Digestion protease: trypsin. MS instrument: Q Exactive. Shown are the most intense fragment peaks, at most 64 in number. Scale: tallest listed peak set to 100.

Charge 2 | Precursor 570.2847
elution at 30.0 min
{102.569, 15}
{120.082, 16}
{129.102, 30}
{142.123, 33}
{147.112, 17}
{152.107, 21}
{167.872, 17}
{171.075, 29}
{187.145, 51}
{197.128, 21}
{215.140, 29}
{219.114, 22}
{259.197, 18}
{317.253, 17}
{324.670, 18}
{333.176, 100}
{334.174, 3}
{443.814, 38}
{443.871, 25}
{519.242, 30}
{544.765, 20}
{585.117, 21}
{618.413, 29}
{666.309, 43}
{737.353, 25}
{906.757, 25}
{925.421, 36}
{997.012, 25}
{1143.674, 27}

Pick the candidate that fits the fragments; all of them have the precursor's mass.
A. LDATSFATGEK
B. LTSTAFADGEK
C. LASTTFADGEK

B
b and y ions matched to peaks: 2 for A, 7 for B and 4 for C.

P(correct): 0.99
Peak assignments: Imm-F at 120.08, y1-H2O+ at 129.10, y1+ at 147.11, a2+ at 187.15, b2-H2O+ at 197.13, b2+ at 215.14, int(AF) at 219.11, y3+ at 333.18, y5+ at 519.24, y6+ at 666.31, y7+ at 737.35, y9+ at 925.42